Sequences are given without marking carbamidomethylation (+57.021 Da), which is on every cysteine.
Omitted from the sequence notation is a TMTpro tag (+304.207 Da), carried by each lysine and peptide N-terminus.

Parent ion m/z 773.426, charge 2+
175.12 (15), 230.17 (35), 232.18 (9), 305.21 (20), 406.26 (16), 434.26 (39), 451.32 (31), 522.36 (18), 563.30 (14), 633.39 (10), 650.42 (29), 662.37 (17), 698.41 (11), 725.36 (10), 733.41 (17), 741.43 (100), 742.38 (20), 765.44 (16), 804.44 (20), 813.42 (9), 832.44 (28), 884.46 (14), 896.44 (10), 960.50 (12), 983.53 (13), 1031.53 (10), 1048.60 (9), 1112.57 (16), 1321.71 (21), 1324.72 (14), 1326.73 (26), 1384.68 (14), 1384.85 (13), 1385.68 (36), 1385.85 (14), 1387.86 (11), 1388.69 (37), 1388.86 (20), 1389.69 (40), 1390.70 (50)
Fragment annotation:
305.21 whole tag
406.26 a1
434.26 b1
451.32 y1
522.36 y2
633.39 y3-NH3
650.42 y3
741.43 precursor-CH4SO^2
765.44 y4
832.44 b5-CH4SO
896.44 b5
960.50 b6-CH4SO
1031.53 b7-CH4SO
1048.60 y7-CH4SO
Candidate peptides:
1) EM(ox)SIDQAK [0.99]
PTMs: oxidation on M2 | Share of listed intensity explained: 40% | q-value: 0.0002 | Neutral mass: 1544.837 Da | Order not shown by the fragments: M2-I4

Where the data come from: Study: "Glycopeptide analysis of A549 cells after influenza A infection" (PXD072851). Cells lysed in strong lysis buffer, trypsin digestion, TMT labelling, glycopeptide enrichment with phenylboronic acid beads (glyco proteome), off-line pre-fractionation, nano-LC-MS/MS on Orbitrap (Q Exactive Plus / Exploris 480). Sample details: organism: Homo sapiens; influenza A virus; strain: A549; material: cells; fraction: F13. Proteins were digested with trypsin. Fragmentation = HCD.